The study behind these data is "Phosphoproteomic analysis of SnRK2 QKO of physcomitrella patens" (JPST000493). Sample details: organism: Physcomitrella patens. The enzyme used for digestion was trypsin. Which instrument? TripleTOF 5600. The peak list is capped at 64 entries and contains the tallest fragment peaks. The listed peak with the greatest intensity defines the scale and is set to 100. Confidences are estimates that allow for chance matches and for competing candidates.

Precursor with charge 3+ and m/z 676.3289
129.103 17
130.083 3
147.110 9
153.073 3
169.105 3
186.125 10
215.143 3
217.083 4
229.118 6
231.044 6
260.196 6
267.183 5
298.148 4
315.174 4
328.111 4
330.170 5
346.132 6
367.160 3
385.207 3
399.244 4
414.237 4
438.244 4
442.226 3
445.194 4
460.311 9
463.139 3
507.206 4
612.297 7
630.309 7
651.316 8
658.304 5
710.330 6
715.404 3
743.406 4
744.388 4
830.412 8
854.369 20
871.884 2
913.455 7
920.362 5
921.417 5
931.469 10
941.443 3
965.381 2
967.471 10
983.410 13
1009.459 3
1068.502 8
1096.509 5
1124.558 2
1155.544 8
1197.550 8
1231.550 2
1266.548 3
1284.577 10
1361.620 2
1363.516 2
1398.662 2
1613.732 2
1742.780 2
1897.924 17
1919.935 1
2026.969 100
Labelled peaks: 147.110 -> y1 +K | 260.196 -> y2 +L | 460.311 -> y4 +SI | 983.410 -> y6 +C[Glutathione]D | 1096.509 -> y7 +I | 1197.550 -> y8 +T | 1284.577 -> y9 +S | 1613.732 -> y12 +SEL | 1742.780 -> y13 +E | 871.884 -> y13²⁺ | 921.417 -> y14²⁺ +V | 186.125 -> b2 +GK | 414.237 -> b4 +VE | 630.309 -> b6 +SE | 743.406 -> b7 +L | 830.412 -> b8 +S | 931.469 -> b9 +T | 129.103 -> y1-H2O | 1266.548 -> y9-H2O | 267.183 -> b3-H2O | 612.297 -> b6-H2O | 913.455 -> b9-H2O | 2026.969 -> precursor | 445.194 -> internal VESE
ID: GKVESELSTIC[Glutathione]DSILK
Conf.: 90%
Modifications: glutathionylation on C11 | Backbone bonds with an ion: 11 of 15 | Precursor neutral mass: 2025.965 Da